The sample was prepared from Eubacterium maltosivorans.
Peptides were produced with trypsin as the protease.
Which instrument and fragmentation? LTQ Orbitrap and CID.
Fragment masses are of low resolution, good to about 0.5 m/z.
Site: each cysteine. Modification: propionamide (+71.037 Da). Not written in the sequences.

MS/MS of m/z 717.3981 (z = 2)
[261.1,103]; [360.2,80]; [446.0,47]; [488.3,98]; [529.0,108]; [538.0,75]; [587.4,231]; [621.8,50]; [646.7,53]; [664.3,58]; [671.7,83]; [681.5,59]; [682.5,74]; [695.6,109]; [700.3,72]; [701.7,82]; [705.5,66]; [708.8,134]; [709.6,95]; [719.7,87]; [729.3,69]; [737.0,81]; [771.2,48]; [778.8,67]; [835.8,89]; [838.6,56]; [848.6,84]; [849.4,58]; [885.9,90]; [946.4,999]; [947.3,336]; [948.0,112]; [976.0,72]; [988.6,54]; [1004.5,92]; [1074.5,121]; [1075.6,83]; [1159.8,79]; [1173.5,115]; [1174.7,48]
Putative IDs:
  FLVQPGQFAAVEK (confidence 99%)
PTMs: none
Calculated mass: 1432.7715 Da
Precursor mass error: +7.1 ppm
From protein: Phosphate propanoyltransferase (CPZ25_020025, A0A4P9CCT2)
Species: Eubacterium maltosivorans
Neutral mass: 1432.782 Da
Residues the ladder does not order: F1-L2, P5-Q7, F8-A9, A10-K13
Ions assigned:
[261.1,103] = b(2); [360.2,80] = b(3); [446.0,47] = ?; [488.3,98] = b(4); [529.0,108] = ?; [538.0,75] = y(10)^2+; [587.4,231] = y(11)^2+; [621.8,50] = ?; [646.7,53] = ?; [664.3,58] = y(6); [671.7,83] = ?; [681.5,59] = ?; [682.5,74] = ?; [695.6,109] = ?; [700.3,72] = ?; [701.7,82] = ?; [705.5,66] = ?; [708.8,134] = ?; [709.6,95] = ?; [719.7,87] = ?; [729.3,69] = ?; [737.0,81] = ?; [771.2,48] = ?; [778.8,67] = ?; [835.8,89] = ?; [838.6,56] = ?; [848.6,84] = ?; [849.4,58] = ?; [885.9,90] = ?; [946.4,999] = y(9); [947.3,336] = y(9) isotope; [948.0,112] = ?; [976.0,72] = ?; [988.6,54] = b(9); [1004.5,92] = ?; [1074.5,121] = y(10); [1075.6,83] = y(10) isotope; [1159.8,79] = ?; [1173.5,115] = y(11); [1174.7,48] = ?